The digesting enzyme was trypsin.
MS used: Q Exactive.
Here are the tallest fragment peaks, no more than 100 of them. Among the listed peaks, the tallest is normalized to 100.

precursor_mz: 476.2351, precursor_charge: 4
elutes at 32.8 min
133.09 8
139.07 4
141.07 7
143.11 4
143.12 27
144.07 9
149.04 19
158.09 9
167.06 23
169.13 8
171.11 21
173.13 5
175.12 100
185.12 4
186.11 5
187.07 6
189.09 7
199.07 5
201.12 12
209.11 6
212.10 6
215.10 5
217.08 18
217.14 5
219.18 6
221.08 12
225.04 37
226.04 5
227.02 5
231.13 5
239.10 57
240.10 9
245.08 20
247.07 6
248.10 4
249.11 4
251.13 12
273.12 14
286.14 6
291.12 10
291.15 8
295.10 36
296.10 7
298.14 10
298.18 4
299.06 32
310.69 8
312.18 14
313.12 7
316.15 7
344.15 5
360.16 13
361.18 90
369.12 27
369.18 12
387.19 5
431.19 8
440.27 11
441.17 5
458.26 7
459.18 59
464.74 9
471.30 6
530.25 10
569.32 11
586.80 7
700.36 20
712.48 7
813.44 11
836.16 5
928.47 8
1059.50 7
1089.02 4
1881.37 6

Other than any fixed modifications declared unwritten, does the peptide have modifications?
No.

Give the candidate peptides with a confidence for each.
AVDTVDELMDIMEKHR
Confidence in the match: 99%

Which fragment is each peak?
y1 175.12
a2 143.12
b2 171.11
y5 700.36
y2 312.18
internal-LMD 360.16
b4-H2O 369.18
y3 440.27
y4 569.32
y6 813.44
y8++ 530.25
internal-VDT-H2O 298.14
y1-NH3 158.09
y7++ 464.74
y7 928.47
y9++ 586.80
y8 1059.50
internal-VDT 316.15
b3 286.14
b4 387.19

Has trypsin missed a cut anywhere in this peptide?
1, C-terminal to K14.

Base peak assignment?
The ion observed at m/z 175.12 is y1. It represents the last residue (R), charge 1+.

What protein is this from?
Peptidase S1C, HtrA family (NITMOv2_0799, A0A0K2G8P6), residues 331 to 346.